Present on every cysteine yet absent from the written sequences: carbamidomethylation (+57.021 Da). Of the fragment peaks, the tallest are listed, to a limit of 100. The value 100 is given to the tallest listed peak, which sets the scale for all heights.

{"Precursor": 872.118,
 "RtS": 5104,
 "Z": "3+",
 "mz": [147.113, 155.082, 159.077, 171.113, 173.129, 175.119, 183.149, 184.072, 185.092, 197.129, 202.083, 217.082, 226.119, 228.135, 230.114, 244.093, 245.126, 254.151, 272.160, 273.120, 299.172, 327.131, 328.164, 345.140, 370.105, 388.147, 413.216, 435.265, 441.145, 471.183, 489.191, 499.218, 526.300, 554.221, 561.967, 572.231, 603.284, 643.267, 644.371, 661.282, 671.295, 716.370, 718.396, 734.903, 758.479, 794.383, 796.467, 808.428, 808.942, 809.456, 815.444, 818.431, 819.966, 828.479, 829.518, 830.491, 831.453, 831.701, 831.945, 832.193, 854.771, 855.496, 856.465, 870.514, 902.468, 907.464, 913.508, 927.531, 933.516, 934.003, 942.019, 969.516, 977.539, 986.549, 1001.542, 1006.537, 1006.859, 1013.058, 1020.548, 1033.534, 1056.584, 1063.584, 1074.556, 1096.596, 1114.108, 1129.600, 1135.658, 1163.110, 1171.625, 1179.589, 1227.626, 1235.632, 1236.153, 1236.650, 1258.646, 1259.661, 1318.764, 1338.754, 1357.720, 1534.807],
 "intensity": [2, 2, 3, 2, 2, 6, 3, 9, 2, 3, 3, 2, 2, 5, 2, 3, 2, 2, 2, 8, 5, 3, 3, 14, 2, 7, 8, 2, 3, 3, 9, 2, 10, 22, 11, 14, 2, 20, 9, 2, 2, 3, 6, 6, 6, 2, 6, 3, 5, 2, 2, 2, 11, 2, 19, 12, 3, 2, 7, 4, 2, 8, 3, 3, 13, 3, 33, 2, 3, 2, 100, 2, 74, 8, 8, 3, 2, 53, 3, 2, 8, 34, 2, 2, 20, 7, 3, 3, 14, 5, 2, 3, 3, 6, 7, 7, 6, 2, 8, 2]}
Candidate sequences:
1) [Carbamyl]-TGADTTAAGPLFQQRPYPSPGAVLR (confident, 99%)
PTMs: carbamylation on the N-terminus | Formula: C115H180N34O36 | Share of listed intensity explained: 59% | Bonds covered: 12 of 24 | Taxon: Homo sapiens | Order not shown by the fragments: T1-G2, P10-F12, Q13-R15, P16-Y17, P18-L24
Matched peaks:
GP internal 155.082
AV internal 171.113
y(1) 175.119
b(2)-H2O 184.072
PS internal 185.092
b(2) 202.083
DT internal 217.082
AGP internal 226.119
GAV internal 228.135
GAD internal 244.093
a(3) 245.126
b(3) 273.120
GADT internal 345.140
b(4) 388.147
b(5)-H2O 471.183
b(5) 489.191
b(6)-H2O 572.231
b(7)-H2O 643.267
b(7) 661.282
y(13)++ 734.903
y(8) 796.467
y(15)-NH3++ 856.465
y(16)++ 913.508
y(17)-NH3++ 933.516
y(17)++ 942.019
y(18)++ 977.539
y(19)++ 1013.058
y(10) 1056.584
y(20)++ 1063.584
y(21)++ 1114.108
y(22)-NH3++ 1163.110
y(22)++ 1171.625

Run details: Organism(s): Homo sapiens. Sample conditions: strain: NB4; material: cells; medium: RPMI-1640; method: label-free nanoLC-MS/MS, Q Exactive, Top10 HCD. Protein digestion was performed with trypsin. Peptides were fragmented with HCD.